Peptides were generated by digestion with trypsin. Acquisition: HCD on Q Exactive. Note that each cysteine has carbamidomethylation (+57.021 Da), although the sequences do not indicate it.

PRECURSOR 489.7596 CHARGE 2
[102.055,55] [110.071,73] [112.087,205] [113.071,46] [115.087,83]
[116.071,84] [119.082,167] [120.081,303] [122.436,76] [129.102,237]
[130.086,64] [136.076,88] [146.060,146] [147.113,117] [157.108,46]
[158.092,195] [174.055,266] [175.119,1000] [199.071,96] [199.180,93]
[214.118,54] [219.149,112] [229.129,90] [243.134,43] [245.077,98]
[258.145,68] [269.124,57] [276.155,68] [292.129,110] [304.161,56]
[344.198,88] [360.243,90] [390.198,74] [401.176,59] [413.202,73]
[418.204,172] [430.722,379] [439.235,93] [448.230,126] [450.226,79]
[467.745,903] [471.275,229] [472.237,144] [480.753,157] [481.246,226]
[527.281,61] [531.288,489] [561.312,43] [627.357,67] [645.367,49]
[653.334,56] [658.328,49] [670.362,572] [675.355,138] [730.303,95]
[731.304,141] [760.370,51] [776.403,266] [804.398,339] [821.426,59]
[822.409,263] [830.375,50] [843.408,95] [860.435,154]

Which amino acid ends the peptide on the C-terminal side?
Arginine [R].

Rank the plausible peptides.
TW[Trp->Kynurenin]RLNER
Chance of being right: 0.90
Next best: none in contention

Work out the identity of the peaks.
ion	m/z
immonium E	102.055
immonium R-NH3	112.087
y1-H2O	157.108
y1-NH3	158.092
y1	175.119
b2	292.129
y2	304.161
y5(2+)	344.198
y3-NH3	401.176
y3	418.204
y6-NH3(2+)	430.722
y6(2+)	439.235
b3	448.230
parent-H2O(2+)	480.753
parent-NH3(2+)	481.246
y4	531.288
b4	561.312
b5-NH3	658.328
y5-NH3	670.362
b5	675.355
a6	776.403
b6	804.398
y6-NH3	860.435

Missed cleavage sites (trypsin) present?
Yes, 1; the enzyme did not cut after R3.